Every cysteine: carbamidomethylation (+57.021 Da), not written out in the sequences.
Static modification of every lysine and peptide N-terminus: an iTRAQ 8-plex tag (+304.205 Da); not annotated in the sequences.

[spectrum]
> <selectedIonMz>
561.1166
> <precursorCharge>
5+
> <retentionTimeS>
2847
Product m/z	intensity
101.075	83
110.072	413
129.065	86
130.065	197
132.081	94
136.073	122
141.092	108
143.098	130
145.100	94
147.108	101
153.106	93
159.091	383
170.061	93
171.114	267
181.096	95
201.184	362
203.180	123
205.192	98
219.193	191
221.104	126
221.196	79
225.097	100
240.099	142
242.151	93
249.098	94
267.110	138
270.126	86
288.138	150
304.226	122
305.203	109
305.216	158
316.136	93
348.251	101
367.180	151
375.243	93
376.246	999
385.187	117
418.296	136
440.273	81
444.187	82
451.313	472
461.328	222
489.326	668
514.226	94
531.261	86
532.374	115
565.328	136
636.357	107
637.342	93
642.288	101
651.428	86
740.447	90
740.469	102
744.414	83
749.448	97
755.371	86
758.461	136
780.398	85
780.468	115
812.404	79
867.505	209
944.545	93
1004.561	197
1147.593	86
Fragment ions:
y1 +K	451.313
y3 +TV	651.428
y4 +E	780.468
y5 +S	867.505
y6 +H	1004.561
y11++	744.414
b1 +A	376.246
b2 +L	489.326
b5 +APT	758.461
b6 +W	944.545
b5-H2O	740.447
a1	348.251
a2	461.328
a3	532.374
HS internal	225.097
PTWE internal	514.226
imm. H	110.072
imm. W	159.091
First choice: ALAPTWEQLALGLEHSETVK - 99%
Molecular formula: C113[13C]14H205N31[15N]2O37
Monoisotopic mass: 2800.5585 Da
Intensity explained: 46%
Bonds covered: 10 of 19
Neutral mass: 2800.547 Da
Stretches of unproven order: A3-T5, E7-L9, A10-E14, T18-V19

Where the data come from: The sample derives from Mus musculus. Recorded for this sample: material: cultured fibroblast cells; time: 24 h treatment; medium: DMEM with 10% fetal bovine serum; mixed in run: normal NIH-3T3 and Ras-transformed NIH-3T3 cells treated with vehicle (DMSO), geldanamycin, PU-H71 or pochoxime A. Digestion protease: trypsin. Instrument used: TripleTOF 5600.